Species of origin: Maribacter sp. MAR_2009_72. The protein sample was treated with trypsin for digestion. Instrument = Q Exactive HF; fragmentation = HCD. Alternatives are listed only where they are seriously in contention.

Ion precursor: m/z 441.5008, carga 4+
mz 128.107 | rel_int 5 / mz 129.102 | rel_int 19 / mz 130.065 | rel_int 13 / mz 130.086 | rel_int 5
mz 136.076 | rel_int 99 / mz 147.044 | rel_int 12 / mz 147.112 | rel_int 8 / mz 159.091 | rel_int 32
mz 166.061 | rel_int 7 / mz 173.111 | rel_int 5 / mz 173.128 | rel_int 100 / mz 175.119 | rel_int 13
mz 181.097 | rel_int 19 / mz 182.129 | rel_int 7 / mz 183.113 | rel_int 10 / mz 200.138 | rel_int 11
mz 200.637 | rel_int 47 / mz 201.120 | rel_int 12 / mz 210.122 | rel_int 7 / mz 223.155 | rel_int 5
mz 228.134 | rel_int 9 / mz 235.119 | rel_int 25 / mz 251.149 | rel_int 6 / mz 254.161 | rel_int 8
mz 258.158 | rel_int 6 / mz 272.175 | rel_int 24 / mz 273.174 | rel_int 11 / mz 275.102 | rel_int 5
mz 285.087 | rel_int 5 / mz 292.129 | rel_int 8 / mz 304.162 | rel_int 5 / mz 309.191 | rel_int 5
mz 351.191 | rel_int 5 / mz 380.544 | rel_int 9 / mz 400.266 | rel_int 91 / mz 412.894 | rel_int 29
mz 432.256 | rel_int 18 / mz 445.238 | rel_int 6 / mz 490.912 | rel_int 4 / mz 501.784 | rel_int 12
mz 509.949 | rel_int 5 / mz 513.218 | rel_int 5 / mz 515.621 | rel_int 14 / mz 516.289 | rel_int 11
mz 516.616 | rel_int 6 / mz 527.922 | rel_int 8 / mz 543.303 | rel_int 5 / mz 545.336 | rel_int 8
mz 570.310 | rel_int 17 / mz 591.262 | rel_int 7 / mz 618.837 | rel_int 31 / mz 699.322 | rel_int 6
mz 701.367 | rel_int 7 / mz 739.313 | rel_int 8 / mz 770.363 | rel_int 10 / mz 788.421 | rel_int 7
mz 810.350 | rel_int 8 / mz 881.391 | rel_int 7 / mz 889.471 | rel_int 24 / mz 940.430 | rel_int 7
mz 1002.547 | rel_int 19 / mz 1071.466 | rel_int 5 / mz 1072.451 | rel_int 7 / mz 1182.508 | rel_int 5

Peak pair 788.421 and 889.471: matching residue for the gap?
With a residue mass of 101.048, threonine (T) matches the gap of 101.050.

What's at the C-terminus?
It is arginine (R).

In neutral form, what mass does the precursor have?
Neutral mass = 4 × (m/z − 1.00728) = 1761.974 Da.

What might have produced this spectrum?
1) TVQVVPHITNEIKER (very strong)

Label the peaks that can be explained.
175.119 (y1), 304.162 (y2), 432.256 (y3), 545.336 (y4), 273.174 (y4++), 788.421 (y6), 889.471 (y7), 445.238 (y7++), 1002.547 (y8), 501.784 (y8++), 570.310 (y9++), 380.544 (y9+++), 618.837 (y10++), 412.894 (y10+++), 201.120 (b2), 183.113 (b2-H2O), 173.128 (a2)

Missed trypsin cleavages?
Missed cleavage count: 1; located after K13.

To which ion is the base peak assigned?
m/z 173.128 corresponds to a2, i.e. the first 2 residues (TV), charge 1+, minus CO.

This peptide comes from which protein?
CTP synthase (pyrG, A0ABY0U3E9, Maribacter dokdonensis), residues 113 to 127; number of other genes with the same peptide: 1.